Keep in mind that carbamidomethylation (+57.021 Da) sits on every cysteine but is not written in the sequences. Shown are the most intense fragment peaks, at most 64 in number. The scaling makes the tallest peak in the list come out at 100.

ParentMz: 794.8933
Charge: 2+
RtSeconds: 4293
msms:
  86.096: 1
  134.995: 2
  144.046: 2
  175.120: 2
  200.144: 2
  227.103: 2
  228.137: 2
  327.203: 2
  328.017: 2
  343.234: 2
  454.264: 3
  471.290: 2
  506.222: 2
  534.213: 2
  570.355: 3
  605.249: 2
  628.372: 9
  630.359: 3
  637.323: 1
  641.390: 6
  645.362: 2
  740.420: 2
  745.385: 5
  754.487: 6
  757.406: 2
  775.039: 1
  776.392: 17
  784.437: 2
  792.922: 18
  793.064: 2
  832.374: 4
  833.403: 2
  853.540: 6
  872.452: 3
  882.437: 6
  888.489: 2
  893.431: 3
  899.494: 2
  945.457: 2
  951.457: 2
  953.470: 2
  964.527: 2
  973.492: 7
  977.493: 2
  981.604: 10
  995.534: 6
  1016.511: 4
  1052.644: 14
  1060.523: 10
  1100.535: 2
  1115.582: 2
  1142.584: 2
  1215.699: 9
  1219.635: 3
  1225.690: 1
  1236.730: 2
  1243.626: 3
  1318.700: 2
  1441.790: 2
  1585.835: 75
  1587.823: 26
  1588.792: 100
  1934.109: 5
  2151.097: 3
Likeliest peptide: FGQNFLHDAGVIDR
Posterior probability: 0.90
Other contenders: -
Formula: C71H105N21O21 | Theoretical neutral mass: 1587.7794 Da | Precursor error: -4.6 ppm | Cleavages seen: 6 of 13 | Protein: Ribosomal RNA small subunit methyltransferase A (rsmA, Q3K5T2) | Position in protein: 13-26 | Organism: Pseudomonas fluorescens | Measured neutral mass: 1587.772 Da
Fragment annotation:
* 86.096 = imm. L/I
* 175.120 = y1
* 630.359 = y6
* 745.385 = y7
* 882.437 = y8
* 995.534 = y9
* 1142.584 = y10
Looks chimeric with: NLVVIGGHVTDNVSTDEPSGVIR [z=3] - b2 228.137, b3 327.203, y8 872.452, y9 973.492, y10 1060.523, y15 1588.792, y21 2151.097

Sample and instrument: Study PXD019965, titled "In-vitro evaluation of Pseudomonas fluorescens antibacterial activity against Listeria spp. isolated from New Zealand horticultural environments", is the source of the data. Sample: Pseudomonas fluorescens. Sample details: material: cells; medium: BHI broth; time: 24 h growth; extract: whole-cell lysate, tryptic digest. Enzymatic digestion was performed using trypsin. These spectra were measured on TripleTOF 6600.